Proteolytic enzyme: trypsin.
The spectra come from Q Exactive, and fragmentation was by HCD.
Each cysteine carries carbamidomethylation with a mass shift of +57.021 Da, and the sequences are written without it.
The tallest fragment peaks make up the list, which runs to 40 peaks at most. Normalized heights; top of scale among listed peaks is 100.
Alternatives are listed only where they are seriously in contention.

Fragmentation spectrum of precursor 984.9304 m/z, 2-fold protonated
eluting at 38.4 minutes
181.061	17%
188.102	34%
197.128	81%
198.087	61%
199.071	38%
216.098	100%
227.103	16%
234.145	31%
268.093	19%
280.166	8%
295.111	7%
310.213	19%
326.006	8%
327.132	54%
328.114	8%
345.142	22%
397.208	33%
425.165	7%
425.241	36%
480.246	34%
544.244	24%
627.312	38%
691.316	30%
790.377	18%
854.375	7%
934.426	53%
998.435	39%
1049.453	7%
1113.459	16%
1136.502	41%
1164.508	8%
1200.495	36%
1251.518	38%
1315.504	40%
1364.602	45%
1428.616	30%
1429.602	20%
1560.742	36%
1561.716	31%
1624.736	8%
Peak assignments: 234.145 = y2 | 397.208 = y3 | 544.244 = y4 | 691.316 = y5 | 854.375 = y6 | 998.435 = y8 | 1113.459 = y9 | 1200.495 = y10 | 1315.504 = y11 | 1428.616 = y12 | 1624.736 = y14 | 216.098 = b2 | 345.142 = b3 | 480.246 = y4-CH4SO | 627.312 = y5-CH4SO | 790.377 = y6-CH4SO | 1049.453 = y9-CH4SO | 1251.518 = y11-CH4SO | 1364.602 = y12-CH4SO | 198.087 = b2-H2O | 199.071 = b2-NH3 | 327.132 = b3-H2O | 328.114 = b3-NH3 | 425.165 = b4-NH3 | 188.102 = a2 | 197.128 = int(PV) | 227.103 = int(EP) | 295.111 = int(FM[+15.9949]) | 310.213 = int(PVL) | 425.241 = int(PVLD)
Leading candidate: NTEPVLDSDGSYFM[+15.9949]YSK
Certainty: 0.99
Next best: none close
Molecular formula: C86H125N19O32S
Calculated monoisotopic mass: 1967.8459 Da
Mass error: +0.2 ppm
Share of listed intensity explained: 80%
Cleavages seen: 12 of 16
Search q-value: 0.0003